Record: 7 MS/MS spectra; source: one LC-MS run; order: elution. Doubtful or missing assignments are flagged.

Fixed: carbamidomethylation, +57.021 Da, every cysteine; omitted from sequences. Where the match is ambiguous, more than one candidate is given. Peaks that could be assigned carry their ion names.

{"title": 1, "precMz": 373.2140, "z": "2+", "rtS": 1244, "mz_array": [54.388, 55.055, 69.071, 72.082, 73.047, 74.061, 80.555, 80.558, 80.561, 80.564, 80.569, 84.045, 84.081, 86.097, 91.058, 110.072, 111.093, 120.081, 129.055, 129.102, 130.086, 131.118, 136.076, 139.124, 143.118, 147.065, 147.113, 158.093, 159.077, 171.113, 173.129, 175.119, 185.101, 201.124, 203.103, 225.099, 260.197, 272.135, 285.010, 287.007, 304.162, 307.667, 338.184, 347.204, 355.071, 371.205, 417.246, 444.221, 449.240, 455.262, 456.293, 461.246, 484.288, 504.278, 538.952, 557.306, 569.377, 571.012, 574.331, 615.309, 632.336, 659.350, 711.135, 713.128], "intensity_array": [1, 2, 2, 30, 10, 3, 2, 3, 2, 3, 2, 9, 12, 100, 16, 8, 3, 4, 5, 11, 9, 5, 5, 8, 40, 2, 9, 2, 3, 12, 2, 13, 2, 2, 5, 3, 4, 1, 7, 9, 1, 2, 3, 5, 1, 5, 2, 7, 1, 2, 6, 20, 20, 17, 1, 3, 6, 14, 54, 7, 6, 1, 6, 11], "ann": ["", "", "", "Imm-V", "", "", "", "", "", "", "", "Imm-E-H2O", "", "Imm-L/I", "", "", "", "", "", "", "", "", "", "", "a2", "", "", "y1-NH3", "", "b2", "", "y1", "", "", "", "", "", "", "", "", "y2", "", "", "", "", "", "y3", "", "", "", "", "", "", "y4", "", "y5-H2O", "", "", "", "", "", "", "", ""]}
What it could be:
  VAASIER, probability 70%
  another sequence or form, probability 30%

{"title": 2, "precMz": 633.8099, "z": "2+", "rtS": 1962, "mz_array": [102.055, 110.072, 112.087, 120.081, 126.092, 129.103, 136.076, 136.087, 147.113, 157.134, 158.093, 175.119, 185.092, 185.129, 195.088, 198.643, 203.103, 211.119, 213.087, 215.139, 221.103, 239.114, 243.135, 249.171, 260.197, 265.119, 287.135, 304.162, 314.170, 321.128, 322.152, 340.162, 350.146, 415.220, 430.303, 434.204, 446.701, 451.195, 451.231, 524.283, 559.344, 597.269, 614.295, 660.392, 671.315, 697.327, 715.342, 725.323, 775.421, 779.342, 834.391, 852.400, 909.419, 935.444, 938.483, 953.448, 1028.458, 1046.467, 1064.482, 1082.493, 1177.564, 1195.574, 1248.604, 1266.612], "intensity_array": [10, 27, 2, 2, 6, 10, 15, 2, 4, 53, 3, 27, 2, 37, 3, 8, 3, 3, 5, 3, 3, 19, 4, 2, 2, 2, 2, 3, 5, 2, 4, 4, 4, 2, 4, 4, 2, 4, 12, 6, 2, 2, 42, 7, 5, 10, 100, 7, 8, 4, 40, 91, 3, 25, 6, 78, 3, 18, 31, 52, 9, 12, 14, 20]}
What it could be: no peptide assigned

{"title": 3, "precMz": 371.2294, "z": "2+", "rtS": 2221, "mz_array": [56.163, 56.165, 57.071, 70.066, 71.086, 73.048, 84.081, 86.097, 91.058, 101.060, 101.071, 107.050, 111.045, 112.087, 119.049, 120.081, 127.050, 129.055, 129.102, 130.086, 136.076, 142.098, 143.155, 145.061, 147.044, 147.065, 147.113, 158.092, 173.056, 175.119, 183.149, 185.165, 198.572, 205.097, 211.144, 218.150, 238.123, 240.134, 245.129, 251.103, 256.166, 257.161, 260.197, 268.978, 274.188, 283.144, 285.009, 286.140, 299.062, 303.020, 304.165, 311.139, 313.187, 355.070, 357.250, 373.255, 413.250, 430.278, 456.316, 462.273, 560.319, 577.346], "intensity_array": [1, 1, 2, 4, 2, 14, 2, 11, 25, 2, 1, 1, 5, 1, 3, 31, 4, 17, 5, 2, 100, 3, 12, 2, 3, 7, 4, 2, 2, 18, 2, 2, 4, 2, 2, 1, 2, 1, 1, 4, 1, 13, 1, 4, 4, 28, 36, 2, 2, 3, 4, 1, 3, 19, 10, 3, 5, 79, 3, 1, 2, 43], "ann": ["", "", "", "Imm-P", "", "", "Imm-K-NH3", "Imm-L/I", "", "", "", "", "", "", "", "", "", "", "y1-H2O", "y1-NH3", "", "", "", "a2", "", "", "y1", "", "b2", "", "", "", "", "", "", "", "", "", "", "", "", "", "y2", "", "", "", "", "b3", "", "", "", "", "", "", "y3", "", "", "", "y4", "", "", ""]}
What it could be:
  GDLVPLK, probability 55%
  another sequence or form, probability 45%

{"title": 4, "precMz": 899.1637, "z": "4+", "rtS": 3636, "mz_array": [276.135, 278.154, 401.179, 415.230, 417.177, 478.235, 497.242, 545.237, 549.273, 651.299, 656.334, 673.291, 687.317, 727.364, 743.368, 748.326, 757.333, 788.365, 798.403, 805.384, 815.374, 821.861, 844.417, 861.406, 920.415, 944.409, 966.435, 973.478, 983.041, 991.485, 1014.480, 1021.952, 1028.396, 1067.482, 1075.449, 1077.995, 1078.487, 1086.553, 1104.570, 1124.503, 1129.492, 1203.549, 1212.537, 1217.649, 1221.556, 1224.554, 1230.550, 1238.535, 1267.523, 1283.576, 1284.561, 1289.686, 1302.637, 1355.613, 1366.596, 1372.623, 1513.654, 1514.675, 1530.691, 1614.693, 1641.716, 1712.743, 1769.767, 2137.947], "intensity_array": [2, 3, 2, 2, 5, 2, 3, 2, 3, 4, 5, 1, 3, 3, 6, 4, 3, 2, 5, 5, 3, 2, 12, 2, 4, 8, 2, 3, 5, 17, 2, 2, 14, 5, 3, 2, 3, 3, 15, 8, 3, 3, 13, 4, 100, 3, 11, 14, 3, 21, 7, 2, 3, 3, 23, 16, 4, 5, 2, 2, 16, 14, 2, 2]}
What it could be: no peptide assigned

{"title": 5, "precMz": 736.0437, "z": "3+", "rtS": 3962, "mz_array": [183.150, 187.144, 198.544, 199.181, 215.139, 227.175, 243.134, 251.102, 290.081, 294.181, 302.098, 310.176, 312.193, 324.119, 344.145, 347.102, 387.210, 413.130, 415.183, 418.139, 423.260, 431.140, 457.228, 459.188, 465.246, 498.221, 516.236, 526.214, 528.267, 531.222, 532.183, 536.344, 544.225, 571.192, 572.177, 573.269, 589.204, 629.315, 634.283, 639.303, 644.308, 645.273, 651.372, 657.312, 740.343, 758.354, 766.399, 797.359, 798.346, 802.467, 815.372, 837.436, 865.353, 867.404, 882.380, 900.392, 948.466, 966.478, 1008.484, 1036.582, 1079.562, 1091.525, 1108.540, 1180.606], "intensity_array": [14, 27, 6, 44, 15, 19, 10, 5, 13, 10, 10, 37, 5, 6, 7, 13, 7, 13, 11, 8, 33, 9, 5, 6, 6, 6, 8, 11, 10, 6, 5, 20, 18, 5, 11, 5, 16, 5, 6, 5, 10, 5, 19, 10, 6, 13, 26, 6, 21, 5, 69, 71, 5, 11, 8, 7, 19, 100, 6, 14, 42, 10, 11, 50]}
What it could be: unknown
Some peaks fit a peptide that may have been co-isolated: LICEGANGPITLEADDILYK/3 at m/z 735.71, with 227.175 (b2), 310.176 (y2), 423.260 (y3), 536.344 (y4), 573.269 (b5), 644.308 (b6), 651.372 (y5), 758.354 (b7), 766.399 (y6), 815.372 (b8), 837.436 (y7), 966.478 (y8), 1079.562 (y9), 1180.606 (y10)

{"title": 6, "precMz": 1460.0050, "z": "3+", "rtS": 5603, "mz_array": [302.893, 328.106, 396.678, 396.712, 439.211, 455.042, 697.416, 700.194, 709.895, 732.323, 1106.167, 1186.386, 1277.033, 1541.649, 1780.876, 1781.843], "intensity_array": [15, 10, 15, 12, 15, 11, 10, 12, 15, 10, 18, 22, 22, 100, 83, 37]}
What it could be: no peptide assigned

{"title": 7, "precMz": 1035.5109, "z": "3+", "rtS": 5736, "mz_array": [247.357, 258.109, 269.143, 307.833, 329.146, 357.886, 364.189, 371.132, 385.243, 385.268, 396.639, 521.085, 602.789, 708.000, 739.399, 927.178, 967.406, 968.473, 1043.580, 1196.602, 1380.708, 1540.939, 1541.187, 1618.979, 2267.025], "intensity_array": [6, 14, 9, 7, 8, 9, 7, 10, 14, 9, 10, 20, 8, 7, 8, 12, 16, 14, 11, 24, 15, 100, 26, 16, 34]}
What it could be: no peptide assigned

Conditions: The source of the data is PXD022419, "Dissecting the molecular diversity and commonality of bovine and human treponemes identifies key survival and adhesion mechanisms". Sample details: organism: Treponema phagedenis; material: cell pellet. Digestion: trypsin. The data come from Q Exactive.